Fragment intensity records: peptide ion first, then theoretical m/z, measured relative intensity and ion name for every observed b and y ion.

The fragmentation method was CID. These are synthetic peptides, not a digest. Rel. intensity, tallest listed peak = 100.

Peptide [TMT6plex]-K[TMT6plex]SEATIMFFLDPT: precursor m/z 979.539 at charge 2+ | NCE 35
#1 610.360 : 2 [b7²⁺]
#2 683.894 : 4 [b8²⁺]
#3 757.428 : 11 [b9²⁺]
#4 813.970 : 10 [b10²⁺]
#5 871.484 : 100 [b11²⁺]
#6 920.010 : 2 [b12²⁺]
#7 1219.712 : 1 [b7]
#8 1366.781 : 1 [b8]
#9 1626.933 : 1 [b10]
#10 1741.960 : 2 [b11]

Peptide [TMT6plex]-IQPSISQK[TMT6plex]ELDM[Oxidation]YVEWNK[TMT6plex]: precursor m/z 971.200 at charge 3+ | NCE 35
#1 376.276 : 5 [y1]
#2 471.313 : 10 [b2]
#3 490.319 : 5 [y2]
#4 670.919 : 5 [b8²⁺]
#5 676.398 : 10 [y3]
#6 735.440 : 15 [b9²⁺]
#7 791.982 : 5 [b10²⁺]
#8 805.441 : 10 [y4]
#9 849.496 : 100 [b11²⁺]
#10 904.509 : 10 [y5]
#11 923.013 : 5 [b12²⁺]
#12 1054.079 : 10 [b14²⁺]
#13 1118.600 : 10 [b15²⁺]
#14 1214.608 : 20 [y7]
#15 1221.143 : 30 [y16²⁺]
#16 1268.661 : 5 [b17²⁺]
#17 1285.172 : 10 [y17²⁺]

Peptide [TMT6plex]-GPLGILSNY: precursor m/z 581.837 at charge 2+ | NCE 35
#1 182.081 : 2 [y1]
#2 287.192 : 1 [b1]
#3 296.124 : 18 [y2]
#4 383.156 : 29 [y3]
#5 384.244 : 4 [b2]
#6 496.240 : 37 [y4]
#7 497.328 : 24 [b3]
#8 554.350 : 20 [b4]
#9 609.324 : 2 [y5]
#10 666.346 : 10 [y6]
#11 667.434 : 100 [b5]
#12 779.430 : 3 [y7]
#13 780.518 : 74 [b6]
#14 867.550 : 35 [b7]
#15 981.593 : 12 [b8]

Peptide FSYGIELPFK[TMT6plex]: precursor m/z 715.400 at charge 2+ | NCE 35
#1 376.276 : 10 [y1]
#2 455.193 : 2 [b4]
#3 516.818 : 2 [y7²⁺]
#4 523.344 : 4 [y2]
#5 568.277 : 7 [b5]
#6 598.350 : 9 [y8²⁺]
#7 620.397 : 100 [y3]
#8 641.866 : 5 [y9²⁺]
#9 697.319 : 16 [b6]
#10 733.481 : 18 [y4]
#11 810.403 : 26 [b7]
#12 862.524 : 23 [y5]
#13 907.456 : 2 [b8]
#14 975.608 : 3 [y6]
#15 1032.629 : 3 [y7]
#16 1054.524 : 3 [b9]

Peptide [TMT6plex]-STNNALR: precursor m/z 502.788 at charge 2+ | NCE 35
#1 175.119 : 52 [y1]
#2 237.145 : 1 [y4²⁺]
#3 288.203 : 6 [y2]
#4 294.167 : 1 [y5²⁺]
#5 317.202 : 17 [b1]
#6 359.240 : 18 [y3]
#7 418.250 : 11 [b2]
#8 473.283 : 28 [y4]
#9 532.293 : 20 [b3]
#10 587.326 : 6 [y5]
#11 646.336 : 28 [b4]
#12 688.374 : 13 [y6]
#13 717.373 : 74 [b5]
#14 830.457 : 100 [b6]

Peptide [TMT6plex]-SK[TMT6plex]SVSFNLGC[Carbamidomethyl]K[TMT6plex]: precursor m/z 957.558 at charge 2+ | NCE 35
#1 317.202 : 3 [b1]
#2 376.276 : 31 [y1]
#3 474.300 : 2 [b5²⁺]
#4 484.265 : 3 [y6²⁺]
#5 536.306 : 21 [y2]
#6 547.834 : 3 [b6²⁺]
#7 593.328 : 65 [y3]
#8 604.856 : 6 [b7²⁺]
#9 661.398 : 11 [b8²⁺]
#10 674.460 : 24 [b2]
#11 689.908 : 3 [b9²⁺]
#12 706.412 : 40 [y4]
#13 761.492 : 32 [b3]
#14 769.924 : 15 [b10²⁺]
#15 799.460 : 21 [y10²⁺]
#16 820.455 : 35 [y5]
#17 860.561 : 47 [b4]
#18 947.593 : 32 [b5]
#19 967.523 : 27 [y6]
#20 1054.555 : 100 [y7]
#21 1094.661 : 19 [b6]
#22 1153.624 : 19 [y8]
#23 1208.704 : 45 [b7]
#24 1240.656 : 69 [y9]
#25 1321.788 : 56 [b8]
#26 1378.809 : 27 [b9]
#27 1538.840 : 24 [b10]
#28 1597.914 : 11 [y10]

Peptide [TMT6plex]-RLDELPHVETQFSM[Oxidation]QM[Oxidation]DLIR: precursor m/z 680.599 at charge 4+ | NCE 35
#1 288.203 : 7 [y2]
#2 307.695 : 11 [b3²⁺]
#3 364.212 : 7 [b7³⁺]
#4 372.216 : 3 [b4²⁺]
#5 396.208 : 4 [y6²⁺]
#6 397.235 : 6 [b8³⁺]
#7 401.287 : 10 [y3]
#8 428.758 : 7 [b5²⁺]
#9 440.249 : 37 [b9³⁺]
#10 469.725 : 10 [y7²⁺]
#11 473.931 : 17 [b10³⁺]
#12 477.285 : 10 [b6²⁺]
#13 513.241 : 21 [y8²⁺]
#14 516.314 : 39 [y4]
#15 516.617 : 60 [b11³⁺]
#16 545.814 : 29 [b7²⁺]
#17 565.640 : 57 [b12³⁺]
#18 586.776 : 21 [y9²⁺]
#19 594.651 : 14 [b13³⁺]
#20 595.348 : 33 [b8²⁺]
#21 614.382 : 7 [b3]
#22 621.962 : 3 [y15³⁺]
#23 643.663 : 14 [b14³⁺]
#24 650.805 : 10 [y10²⁺]
#25 659.869 : 100 [b9²⁺]
#26 663.349 : 24 [y5]
#27 686.349 : 9 [b15³⁺]
#28 701.329 : 20 [y11²⁺]
#29 702.671 : 9 [y17³⁺]
#30 710.393 : 14 [b10²⁺]
#31 735.361 : 7 [b16³⁺]
#32 741.014 : 11 [y18³⁺]
#33 743.425 : 6 [b4]
#34 765.850 : 17 [y12²⁺]
#35 773.703 : 29 [b17³⁺]
#36 774.423 : 93 [b11²⁺]
#37 778.708 : 3 [y19³⁺]
#38 791.408 : 30 [y6]
#39 811.398 : 46 [b18³⁺]
#40 815.384 : 7 [y13²⁺]
#41 847.957 : 53 [b12²⁺]
#42 849.092 : 70 [b19³⁺]
#43 856.509 : 9 [b5]
#44 883.914 : 7 [y14²⁺]
#45 891.473 : 7 [b13²⁺]
#46 932.440 : 1 [y15²⁺]
#47 938.443 : 19 [y7]
#48 964.991 : 7 [b14²⁺]
#49 1025.475 : 29 [y8]
#50 1029.020 : 3 [b15²⁺]
#51 1053.503 : 4 [y17²⁺]
#52 1160.051 : 1 [b17²⁺]
#53 1172.544 : 13 [y9]
#54 1216.593 : 1 [b18²⁺]
#55 1401.650 : 1 [y11]

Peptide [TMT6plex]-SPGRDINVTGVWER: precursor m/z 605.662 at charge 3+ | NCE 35
#1 175.119 : 9 [y1]
#2 304.162 : 3 [y2]
#3 314.192 : 9 [b4²⁺]
#4 317.202 : 23 [b1]
#5 323.669 : 16 [y5²⁺]
#6 371.706 : 48 [b5²⁺]
#7 374.193 : 2 [y6²⁺]
#8 414.255 : 3 [b2]
#9 428.248 : 3 [b6²⁺]
#10 471.276 : 9 [b3]
#11 480.749 : 3 [y8²⁺]
#12 485.269 : 19 [b7²⁺]
#13 490.241 : 12 [y3]
#14 534.804 : 14 [b8²⁺]
#15 585.327 : 30 [b9²⁺]
#16 589.309 : 22 [y4]
#17 594.804 : 17 [y10²⁺]
#18 613.838 : 39 [b10²⁺]
#19 627.378 : 6 [b4]
#20 646.331 : 28 [y5]
#21 663.372 : 88 [b11²⁺]
#22 672.855 : 6 [y11²⁺]
#23 701.365 : 3 [y12²⁺]
#24 742.405 : 17 [b5]
#25 747.378 : 45 [y6]
#26 749.892 : 39 [y13²⁺]
#27 756.412 : 61 [b12²⁺]
#28 820.933 : 100 [b13²⁺]
#29 846.447 : 14 [y7]
#30 960.490 : 12 [y8]
#31 969.531 : 2 [b7]
#32 1068.600 : 2 [b8]
#33 1073.574 : 12 [y9]
#34 1188.601 : 5 [y10]
#35 1226.669 : 2 [b10]
#36 1325.737 : 6 [b11]

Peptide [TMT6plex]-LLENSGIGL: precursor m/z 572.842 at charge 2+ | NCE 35
#1 189.123 : 37 [y2]
#2 302.207 : 10 [y3]
#3 343.254 : 3 [b1]
#4 359.229 : 10 [y4]
#5 446.261 : 13 [y5]
#6 456.338 : 10 [b2]
#7 560.304 : 13 [y6]
#8 585.381 : 7 [b3]
#9 689.346 : 7 [y7]
#10 699.424 : 13 [b4]
#11 786.456 : 13 [b5]
#12 802.430 : 7 [y8]
#13 843.477 : 67 [b6]
#14 956.561 : 100 [b7]
#15 1013.583 : 10 [b8]

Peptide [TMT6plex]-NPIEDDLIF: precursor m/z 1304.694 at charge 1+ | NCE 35
#1 441.266 : 1 [b2]
#2 554.350 : 4 [b3]
#3 683.393 : 12 [b4]
#4 798.419 : 24 [b5]
#5 913.446 : 56 [b6]
#6 961.488 : 5 [y8]
#7 1026.531 : 67 [b7]
#8 1139.615 : 100 [b8]

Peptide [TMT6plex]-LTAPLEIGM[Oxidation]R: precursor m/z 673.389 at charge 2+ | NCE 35
#1 343.254 : 25 [b1]
#2 416.223 : 1 [y7²⁺]
#3 444.302 : 19 [b2]
#4 492.260 : 30 [y4]
#5 515.339 : 36 [b3]
#6 612.392 : 8 [b4]
#7 621.302 : 2 [y5]
#8 725.476 : 11 [b5]
#9 831.439 : 26 [y7]
#10 854.518 : 100 [b6]
#11 902.476 : 11 [y8]
#12 967.603 : 23 [b7]
#13 1003.524 : 32 [y9]
#14 1024.624 : 10 [b8]
#15 1171.659 : 5 [b9]

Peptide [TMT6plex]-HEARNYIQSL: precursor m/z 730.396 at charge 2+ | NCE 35
#1 347.193 : 1 [y3]
#2 367.229 : 11 [b1]
#3 419.230 : 6 [b5²⁺]
#4 496.272 : 25 [b2]
#5 500.762 : 15 [b6²⁺]
#6 557.304 : 25 [b7²⁺]
#7 567.309 : 4 [b3]
#8 621.333 : 100 [b8²⁺]
#9 623.340 : 2 [y5]
#10 664.849 : 40 [b9²⁺]
#11 723.410 : 5 [b4]
#12 837.453 : 2 [b5]
#13 893.484 : 4 [y7]
#14 964.521 : 41 [y8]
#15 1000.516 : 5 [b6]
#16 1093.564 : 14 [y9]
#17 1113.600 : 17 [b7]
#18 1241.659 : 3 [b8]

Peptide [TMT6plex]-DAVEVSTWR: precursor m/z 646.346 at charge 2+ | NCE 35
#1 345.197 : 71 [b1]
#2 361.198 : 8 [y2]
#3 389.198 : 1 [y6²⁺]
#4 416.234 : 53 [b2]
#5 462.246 : 10 [y3]
#6 474.251 : 3 [y8²⁺]
#7 515.303 : 89 [b3]
#8 549.278 : 18 [y4]
#9 743.414 : 47 [b5]
#10 777.389 : 38 [y6]
#11 830.446 : 38 [b6]
#12 876.457 : 29 [y7]
#13 931.493 : 32 [b7]
#14 947.495 : 100 [y8]
#15 1117.573 : 15 [b8]

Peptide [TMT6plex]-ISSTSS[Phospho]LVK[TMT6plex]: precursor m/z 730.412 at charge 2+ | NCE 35
#1 343.254 : 24 [b1]
#2 376.276 : 100 [y1]
#3 378.217 : 1 [y4²⁺]
#4 421.733 : 2 [y5²⁺]
#5 430.286 : 11 [b2]
#6 472.257 : 4 [y6²⁺]
#7 475.344 : 21 [y2]
#8 515.773 : 10 [y7²⁺]
#9 517.318 : 8 [b3]
#10 559.289 : 50 [y8²⁺]
#11 588.428 : 54 [y3]
#12 618.366 : 12 [b4]
#13 705.398 : 23 [b5]
#14 755.427 : 3 [y4]
#15 842.459 : 7 [y5]
#16 872.396 : 4 [b6]
#17 943.506 : 5 [y6]
#18 985.480 : 2 [b7]
#19 1030.538 : 5 [y7]
#20 1084.549 : 34 [b8]
#21 1117.570 : 16 [y8]